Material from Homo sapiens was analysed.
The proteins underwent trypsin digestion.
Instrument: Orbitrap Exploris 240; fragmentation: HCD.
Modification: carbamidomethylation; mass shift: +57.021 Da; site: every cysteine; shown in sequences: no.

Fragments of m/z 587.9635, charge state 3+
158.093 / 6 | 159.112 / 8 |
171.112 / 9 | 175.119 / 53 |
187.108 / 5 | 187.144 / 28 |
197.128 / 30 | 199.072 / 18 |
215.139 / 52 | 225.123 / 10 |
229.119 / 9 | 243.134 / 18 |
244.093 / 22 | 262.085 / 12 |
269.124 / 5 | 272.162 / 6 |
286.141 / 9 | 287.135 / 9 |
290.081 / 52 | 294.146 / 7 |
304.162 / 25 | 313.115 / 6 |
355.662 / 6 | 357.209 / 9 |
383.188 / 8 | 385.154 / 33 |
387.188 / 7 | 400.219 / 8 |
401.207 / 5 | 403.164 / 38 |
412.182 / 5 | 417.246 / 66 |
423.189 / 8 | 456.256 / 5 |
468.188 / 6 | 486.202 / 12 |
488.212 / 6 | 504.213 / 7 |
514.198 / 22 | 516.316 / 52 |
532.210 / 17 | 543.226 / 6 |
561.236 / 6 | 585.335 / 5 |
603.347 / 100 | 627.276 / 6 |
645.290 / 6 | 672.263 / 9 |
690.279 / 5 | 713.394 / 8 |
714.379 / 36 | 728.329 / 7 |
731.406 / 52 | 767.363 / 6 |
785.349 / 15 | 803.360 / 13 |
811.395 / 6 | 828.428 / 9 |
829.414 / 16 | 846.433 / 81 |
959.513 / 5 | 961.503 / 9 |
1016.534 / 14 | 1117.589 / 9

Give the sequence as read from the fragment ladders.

The precursor at m/z 587.9635, charge 3+, has a neutral mass of 1760.869 Da.

In the y series, reading runs from the C-terminus and begins at water plus a proton (19.018):
y1 175.119: +156.101 = R
y2 304.162: +129.043 = E
y3 417.246: +113.084 = L/I
y4 516.316: +99.070 = V
y5 603.347: +87.031 = S
y6 731.406: +128.059 = Q
y7 846.433: +115.027 = D
y8 959.513: +113.080 = L/I
y9 1016.534: +57.021 = G
y10 1117.589: +101.055 = T
MH+ - last y ion: 644.29 = unidentified residues

b ladder, starting at 1.007 for a proton, read from the N-terminus:
b2 243.134: +242.127 = a gap that may be E + L/I, or K + N (this step gives no order)
b3 403.164: +160.030 = C(+57.02)
b4 532.210: +129.046 = E
b5 645.290: +113.080 = L/I
b7 803.360: +158.070 = a gap that may be A + S, or G + T (this step gives no order)

Sequence with mass gaps: [gap 242.127]CELTGLDQSVLER. L stands for leucine or isoleucine, which have the same mass.

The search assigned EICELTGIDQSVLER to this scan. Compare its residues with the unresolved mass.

242.127 = EI (calculated 242.127)
Peptide mass: 1760.861 Da (calculated).

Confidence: 0.99
Annotation: 175.119 y1 | 304.162 y2 | 417.246 y3 | 516.316 y4 | 603.347 y5 | 731.406 y6 | 846.433 y7 | 959.513 y8 | 1016.534 y9 | 1117.589 y10 | 243.134 b2 | 403.164 b3 | 532.210 b4 | 645.290 b5 | 803.360 b7 | 158.093 y1-NH3 | 287.135 y2-NH3 | 400.219 y3-NH3 | 585.335 y5-H2O | 713.394 y6-H2O | 714.379 y6-NH3 | 828.428 y7-H2O | 225.123 b2-H2O | 385.154 b3-H2O | 514.198 b4-H2O | 627.276 b5-H2O | 728.329 b6-H2O | 785.349 b7-H2O | 215.139 a2 | 504.213 a4 | 159.112 internal-SV-CO | 171.112 internal-GI | 187.108 internal-SV | 229.119 internal-ID | 244.093 internal-DQ | 262.085 internal-CE-CO | 272.162 internal-LTG | 286.141 internal-GID | 290.081 internal-CE | 387.188 internal-TGID